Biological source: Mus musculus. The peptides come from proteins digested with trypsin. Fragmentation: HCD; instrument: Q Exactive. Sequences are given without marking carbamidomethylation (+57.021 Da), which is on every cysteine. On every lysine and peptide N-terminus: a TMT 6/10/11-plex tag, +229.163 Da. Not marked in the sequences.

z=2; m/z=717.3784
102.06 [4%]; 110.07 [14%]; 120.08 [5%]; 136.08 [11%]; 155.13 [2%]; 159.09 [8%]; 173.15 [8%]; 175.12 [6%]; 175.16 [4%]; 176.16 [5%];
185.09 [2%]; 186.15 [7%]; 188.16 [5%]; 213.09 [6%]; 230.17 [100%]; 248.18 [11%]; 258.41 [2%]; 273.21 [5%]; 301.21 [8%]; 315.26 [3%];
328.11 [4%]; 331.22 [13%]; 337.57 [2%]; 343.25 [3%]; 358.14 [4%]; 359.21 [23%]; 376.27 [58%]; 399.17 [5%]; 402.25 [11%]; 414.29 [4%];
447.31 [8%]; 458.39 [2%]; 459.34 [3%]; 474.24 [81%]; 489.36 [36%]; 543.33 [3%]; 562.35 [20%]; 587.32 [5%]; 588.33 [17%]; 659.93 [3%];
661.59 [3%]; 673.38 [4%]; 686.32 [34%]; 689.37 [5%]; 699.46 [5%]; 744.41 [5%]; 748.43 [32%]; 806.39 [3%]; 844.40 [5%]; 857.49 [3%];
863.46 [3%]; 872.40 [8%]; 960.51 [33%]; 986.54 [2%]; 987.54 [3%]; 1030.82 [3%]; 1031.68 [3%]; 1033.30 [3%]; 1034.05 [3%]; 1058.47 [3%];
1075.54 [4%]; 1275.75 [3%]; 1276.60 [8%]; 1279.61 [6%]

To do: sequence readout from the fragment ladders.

The neutral mass calculated from the precursor m/z 717.3784 and charge 2+ is 1432.742 Da.

Reading from the C-terminal end, the y series starts at water plus a proton (19.018):
y1 376.27: +357.25 = K(+229.16)
y2 562.35: +186.08 = W
y3 748.43: +186.08 = W
y4 863.46: +115.03 = D
y5 960.51: +97.05 = P
y6 1075.54: +115.03 = D
Subtracting the last y ion from MH+: 358.21 = E with the terminal +229.16

b ladder, starting at 1.007 for a proton, read from the N-terminus:
b1 359.21: +358.20 = E with the terminal +229.16
b2 474.24: +115.03 = D
b4 686.32: +212.08 = possibly D + P (order not shown)
b5 872.40: +186.08 = W
b6 1058.47: +186.07 = W
MH+ less water exceeds the last b ion by 357.27, corresponding to K(+229.16)

Match = EDPDWWK, mass (calc.) = 1432.739 Da.

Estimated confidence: firm, 99%
Ion assignments:
102.06 → immonium E
159.09 → immonium W
185.09 → internal DP-CO
213.09 → internal DP
230.17 → whole tag
328.11 → internal DPD
331.22 → a1
359.21 → b1
376.27 → y1
399.17 → internal PDW
474.24 → b2
562.35 → y2
686.32 → b4
748.43 → y3
844.40 → a5
863.46 → y4
872.40 → b5
960.51 → y5
1058.47 → b6
1075.54 → y6